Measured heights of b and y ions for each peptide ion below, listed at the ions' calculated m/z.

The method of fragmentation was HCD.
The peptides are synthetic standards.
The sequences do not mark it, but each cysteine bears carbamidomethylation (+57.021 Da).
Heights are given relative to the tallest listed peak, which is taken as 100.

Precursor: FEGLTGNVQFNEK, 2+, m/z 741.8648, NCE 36
1335.654: 2 y12 | 1206.611: 16 y11 | 1149.590: 3 y10 | 1036.506: 41 y9 | 935.458: 36 y8 | 878.437: 11 y7 | 764.394: 18 y6 | 665.325: 32 y5 |
537.267: 46 y4 | 447.224: 2 b4 | 390.198: 32 y3 | 334.140: 100 b3 | 277.118: 80 b2 | 276.155: 9 y2 | 147.113: 12 y1

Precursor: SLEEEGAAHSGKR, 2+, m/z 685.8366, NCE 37
1170.550: 50 y11 | 1041.507: 51 y10 | 912.465: 54 y9 | 783.422: 100 y8 | 726.401: 21 y7 | 655.363: 48 y6 | 585.779: 14 y11^2+ | 584.326: 46 y5 |
521.257: 13 y10^2+ | 459.209: 8 b4 | 456.736: 10 y9^2+ | 447.267: 38 y4 | 392.215: 14 y8^2+ | 360.235: 16 y3 | 330.166: 26 b3 | 201.123: 61 b2 |
175.119: 27 y1

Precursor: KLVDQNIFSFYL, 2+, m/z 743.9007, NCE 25
1355.699: 9 b11 | 1192.636: 100 b10 | 1045.568: 33 b9 | 958.536: 26 b8 | 811.467: 27 b7 | 789.418: 1 y6 | 698.383: 5 b6 | 678.353: 6 b11^2+ |
676.334: 5 y5 | 596.822: 6 b10^2+ | 584.340: 2 b5 | 529.266: 4 y4 | 523.287: 9 b9^2+ | 479.771: 5 b8^2+ | 456.282: 3 b4 | 442.234: 6 y3 |
406.237: 4 b7^2+ | 341.255: 6 b3 | 295.165: 78 y2 | 242.186: 1 b2 | 132.102: 5 y1

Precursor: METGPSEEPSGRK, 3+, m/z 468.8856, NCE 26
1043.512: 1 y10 | 986.490: 2 y9 | 889.437: 5 y8 | 802.405: 5 y7 | 732.287: 4 b7 | 673.363: 10 y6 | 637.305: 37 y12^2+ | 603.244: 1 b6 |
572.783: 100 y11^2+ | 544.320: 43 y5 | 522.259: 32 y10^2+ | 493.749: 34 y9^2+ | 447.267: 4 y4 | 445.222: 2 y8^2+ | 419.159: 1 b4 | 401.706: 1 y7^2+ |
362.138: 3 b3 | 360.235: 1 y3 | 337.185: 2 y6^2+ | 272.664: 19 y5^2+ | 261.090: 25 b2 | 147.113: 2 y1